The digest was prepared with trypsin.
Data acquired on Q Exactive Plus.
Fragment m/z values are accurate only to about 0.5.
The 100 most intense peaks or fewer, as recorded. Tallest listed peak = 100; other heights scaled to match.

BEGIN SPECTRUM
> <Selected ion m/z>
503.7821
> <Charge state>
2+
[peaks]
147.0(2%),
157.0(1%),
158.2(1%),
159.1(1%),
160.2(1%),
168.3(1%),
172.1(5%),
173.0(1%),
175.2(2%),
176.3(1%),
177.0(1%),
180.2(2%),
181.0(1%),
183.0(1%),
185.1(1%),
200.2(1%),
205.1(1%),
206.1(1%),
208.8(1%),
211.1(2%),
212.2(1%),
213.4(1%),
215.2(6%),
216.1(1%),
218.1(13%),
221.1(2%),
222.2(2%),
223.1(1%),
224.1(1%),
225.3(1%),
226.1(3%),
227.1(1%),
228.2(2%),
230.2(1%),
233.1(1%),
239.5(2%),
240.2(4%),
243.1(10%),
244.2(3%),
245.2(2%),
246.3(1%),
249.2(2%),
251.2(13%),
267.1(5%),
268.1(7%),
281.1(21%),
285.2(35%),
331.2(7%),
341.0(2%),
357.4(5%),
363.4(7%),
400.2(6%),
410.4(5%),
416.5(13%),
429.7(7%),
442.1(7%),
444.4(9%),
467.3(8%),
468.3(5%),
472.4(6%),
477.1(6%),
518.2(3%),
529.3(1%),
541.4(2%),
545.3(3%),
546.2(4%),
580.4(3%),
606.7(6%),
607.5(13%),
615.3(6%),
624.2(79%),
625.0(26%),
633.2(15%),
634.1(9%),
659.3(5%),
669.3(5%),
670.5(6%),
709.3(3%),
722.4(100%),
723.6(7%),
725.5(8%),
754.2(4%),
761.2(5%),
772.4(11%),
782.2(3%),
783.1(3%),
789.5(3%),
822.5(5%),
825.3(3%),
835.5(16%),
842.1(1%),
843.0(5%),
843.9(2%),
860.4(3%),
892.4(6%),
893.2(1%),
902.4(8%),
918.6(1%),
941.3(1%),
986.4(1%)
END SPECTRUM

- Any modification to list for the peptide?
  No reportable modification.

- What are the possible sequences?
  NGLDYLIAK [99%]

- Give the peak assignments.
  b_2 = 172.1 | y_2 = 218.1 | b_3-H2O = 267.1 | b_3-NH3 = 268.1 | b_3 = 285.2 | y_3 = 331.2 | b_4 = 400.2 | y_4 = 444.4 | b_5-H2O = 545.3 | b_5-NH3 = 546.2 | y_5 = 607.5 | b_6-NH3 = 659.3 | y_6 = 722.4 | y_6 isotope = 723.6 | b_7-NH3 = 772.4 | b_7 = 789.5 | y_7 = 835.5 | y_8 = 892.4